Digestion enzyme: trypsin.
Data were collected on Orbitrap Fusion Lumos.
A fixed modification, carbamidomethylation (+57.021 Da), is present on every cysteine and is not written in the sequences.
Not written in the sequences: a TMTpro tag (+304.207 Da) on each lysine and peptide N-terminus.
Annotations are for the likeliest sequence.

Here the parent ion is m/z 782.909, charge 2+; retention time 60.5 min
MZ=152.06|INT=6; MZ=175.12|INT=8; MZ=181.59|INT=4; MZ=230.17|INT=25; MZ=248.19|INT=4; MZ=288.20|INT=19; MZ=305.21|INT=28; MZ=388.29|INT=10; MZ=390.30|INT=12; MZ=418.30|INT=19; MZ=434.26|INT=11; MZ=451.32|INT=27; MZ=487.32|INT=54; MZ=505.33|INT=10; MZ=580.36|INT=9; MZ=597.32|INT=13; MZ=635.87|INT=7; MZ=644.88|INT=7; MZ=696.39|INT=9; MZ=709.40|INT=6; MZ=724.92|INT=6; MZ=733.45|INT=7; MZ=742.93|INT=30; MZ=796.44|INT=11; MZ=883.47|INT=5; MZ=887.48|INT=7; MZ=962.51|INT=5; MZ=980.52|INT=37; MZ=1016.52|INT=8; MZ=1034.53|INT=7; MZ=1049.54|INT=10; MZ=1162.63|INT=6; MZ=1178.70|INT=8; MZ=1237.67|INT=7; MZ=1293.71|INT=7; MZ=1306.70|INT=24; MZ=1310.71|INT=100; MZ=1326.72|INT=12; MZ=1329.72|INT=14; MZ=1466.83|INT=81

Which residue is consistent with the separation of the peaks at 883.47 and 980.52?
Gap 97.05: proline (P), residue mass 97.05.

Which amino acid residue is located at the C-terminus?
Lysine, written K.

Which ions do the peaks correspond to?
305.21 [whole tag] | 390.30 [a1+] | 418.30 [b1+] | 451.32 [y1+] | 487.32 [b2-H3PO4+] | 580.36 [y2+] | 709.40 [y3+] | 796.44 [y4+] | 883.47 [y5+] | 887.48 [b6-H3PO4+] | 962.51 [y6-H2O+] | 980.52 [y6+] | 1016.52 [b7-H3PO4+] | 1049.54 [y7-H3PO4+]

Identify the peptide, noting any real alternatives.
1. LS[+79.9663]PSSEEK: 99%

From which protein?
DnaJ homolog subfamily B member 2 (Dnajb2, Q9QYI5), residues 310 to 317.

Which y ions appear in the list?
y1, y2, y3, y4, y5 and y6.

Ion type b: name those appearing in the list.
b1.